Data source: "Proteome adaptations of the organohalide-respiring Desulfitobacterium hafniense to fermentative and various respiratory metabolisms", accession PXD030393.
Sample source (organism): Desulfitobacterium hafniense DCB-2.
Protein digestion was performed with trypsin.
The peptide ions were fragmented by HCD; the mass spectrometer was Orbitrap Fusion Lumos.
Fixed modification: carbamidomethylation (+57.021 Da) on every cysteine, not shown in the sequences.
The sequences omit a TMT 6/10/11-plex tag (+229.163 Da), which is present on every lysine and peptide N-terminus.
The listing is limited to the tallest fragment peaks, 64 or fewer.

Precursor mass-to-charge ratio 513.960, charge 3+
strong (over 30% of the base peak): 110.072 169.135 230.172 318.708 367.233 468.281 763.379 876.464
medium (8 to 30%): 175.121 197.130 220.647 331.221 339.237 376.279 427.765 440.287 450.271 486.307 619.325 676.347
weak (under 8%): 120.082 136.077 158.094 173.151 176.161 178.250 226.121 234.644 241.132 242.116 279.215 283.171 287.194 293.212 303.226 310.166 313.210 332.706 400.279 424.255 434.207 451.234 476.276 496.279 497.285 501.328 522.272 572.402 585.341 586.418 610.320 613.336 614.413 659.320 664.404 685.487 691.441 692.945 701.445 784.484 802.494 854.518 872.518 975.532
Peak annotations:
H immonium: 110.072
F immonium: 120.082
y1-NH3: 158.094
internal-PV-CO: 169.135
y1: 175.121
internal-PV: 197.130
y3 2+: 226.121
tag ion: 230.172
b2 2+: 234.644
internal-SGP: 242.116
b3 2+: 283.171
a1: 303.226
y5 2+: 310.166
b1: 331.221
b4 2+: 332.706
y3-NH3: 434.207
a2: 440.287
b2-H2O: 450.271
y3: 451.234
b2: 468.281
y4: 522.272
y5: 619.325
y6-NH3: 659.320
b4: 664.404
y6: 676.347
y7: 763.379
y8: 876.464
y9: 975.532
Assignment: THPVLSGPAFER, 0.99
Molecular formula: C67[13C]4H111N18[15N]O19 | Calculated mass: 1538.8408 Da | Intensity explained: 64% | Backbone bonds with an ion: 10 of 11 | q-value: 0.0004 | Protein match: Ribose-phosphate pyrophosphokinase (prs, B8FY56) | Protein's organism: Desulfitobacterium hafniense | Measured neutral mass: 1538.858 Da | Cleavage: one end was not made by the enzyme